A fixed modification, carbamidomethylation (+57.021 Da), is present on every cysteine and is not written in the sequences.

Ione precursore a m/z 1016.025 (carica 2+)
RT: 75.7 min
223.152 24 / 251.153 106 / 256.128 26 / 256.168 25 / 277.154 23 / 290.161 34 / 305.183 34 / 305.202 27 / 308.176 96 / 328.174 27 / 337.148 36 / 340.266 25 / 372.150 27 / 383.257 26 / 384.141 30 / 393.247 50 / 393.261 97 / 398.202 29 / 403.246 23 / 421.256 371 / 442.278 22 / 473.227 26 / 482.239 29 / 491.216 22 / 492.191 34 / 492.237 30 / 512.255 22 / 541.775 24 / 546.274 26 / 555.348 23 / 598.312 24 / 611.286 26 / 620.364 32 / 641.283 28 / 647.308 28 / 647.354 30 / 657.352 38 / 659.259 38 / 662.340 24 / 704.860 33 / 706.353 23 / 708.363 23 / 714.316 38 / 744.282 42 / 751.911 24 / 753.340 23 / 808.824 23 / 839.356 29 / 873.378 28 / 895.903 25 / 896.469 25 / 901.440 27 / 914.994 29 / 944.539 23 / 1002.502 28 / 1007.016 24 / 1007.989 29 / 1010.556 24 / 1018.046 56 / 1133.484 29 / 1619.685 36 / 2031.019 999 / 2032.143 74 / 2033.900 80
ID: HLGIPEAIFVEDVDAFMK, strong, 90%
Mods: none
Matched intensity: 25%
Bond coverage: 5 of 17
Neutral mass: 2030.035 Da
Stretches of unproven order: H1-L2, P5-E6, A7-V13, D14-K18
Peaks accounted for:
223.152 24 a2 / 251.153 106 b2 / 256.128 26 none / 256.168 25 none / 277.154 23 none / 290.161 34 b3-H2O / 305.183 34 none / 305.202 27 none / 308.176 96 b3 / 328.174 27 none / 337.148 36 none / 340.266 25 none / 372.150 27 none / 383.257 26 none / 384.141 30 none / 393.247 50 none / 393.261 97 a4 / 398.202 29 none / 403.246 23 b4-H2O / 421.256 371 b4 / 442.278 22 none / 473.227 26 none / 482.239 29 none / 491.216 22 internal FVED / 492.191 34 none / 492.237 30 none / 512.255 22 none / 541.775 24 none / 546.274 26 none / 555.348 23 none / 598.312 24 none / 611.286 26 y5 / 620.364 32 none / 641.283 28 none / 647.308 28 none / 647.354 30 b6 / 657.352 38 none / 659.259 38 none / 662.340 24 none / 704.860 33 none / 706.353 23 none / 708.363 23 none / 714.316 38 none / 744.282 42 none / 751.911 24 none / 753.340 23 none / 808.824 23 none / 839.356 29 none / 873.378 28 none / 895.903 25 none / 896.469 25 none / 901.440 27 none / 914.994 29 none / 944.539 23 none / 1002.502 28 none / 1007.016 24 precursor-H2O++ / 1007.989 29 none / 1010.556 24 none / 1018.046 56 none / 1133.484 29 none / 1619.685 36 none / 2031.019 999 none / 2032.143 74 none / 2033.900 80 none

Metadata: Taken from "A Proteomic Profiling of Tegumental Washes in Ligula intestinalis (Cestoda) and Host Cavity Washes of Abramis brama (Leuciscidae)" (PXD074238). The digesting enzyme was trypsin. Instrument used: timsTOF Pro.